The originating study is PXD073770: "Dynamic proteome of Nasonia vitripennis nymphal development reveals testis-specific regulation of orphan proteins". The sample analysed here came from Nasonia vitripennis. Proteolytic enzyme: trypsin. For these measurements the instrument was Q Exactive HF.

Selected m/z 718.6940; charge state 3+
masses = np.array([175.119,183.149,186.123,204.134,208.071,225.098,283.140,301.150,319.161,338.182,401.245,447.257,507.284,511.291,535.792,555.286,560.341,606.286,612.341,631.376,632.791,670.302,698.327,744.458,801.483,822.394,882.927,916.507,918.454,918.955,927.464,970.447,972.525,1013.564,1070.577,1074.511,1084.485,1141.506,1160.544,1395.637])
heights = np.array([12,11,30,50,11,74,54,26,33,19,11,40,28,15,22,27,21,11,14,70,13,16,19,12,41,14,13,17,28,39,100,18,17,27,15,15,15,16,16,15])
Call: DGKPLTQDDNGPDGIAIKDGK (secure)
Mods: none
Molecular formula: C90H148N26O35
Calculated mass: 2153.0600 Da
Precursor mass error: +0.1 ppm
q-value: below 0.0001
Observed mass: 2153.060 Da
Residues the ladder does not order: D1-K3, P4-L5, Q7-D9, G20-K21
Fragment assignments: y2-H2O = 186.123, y2 = 204.134, b3-H2O = 283.140, b3 = 301.150, y3 = 319.161, y8++ = 401.245, y4 = 447.257, y10++ = 507.284, b5 = 511.291, y11++ = 535.792, y5 = 560.341, b6 = 612.341, y6 = 631.376, internal PLTQDD = 670.302, y7 = 744.458, y8 = 801.483, y16++ = 822.394, y9 = 916.507, b18++ = 918.454, y18-NH3++ = 918.955, y18++ = 927.464, b9 = 970.447, y10 = 1013.564, y11 = 1070.577, b10 = 1084.485, b11 = 1141.506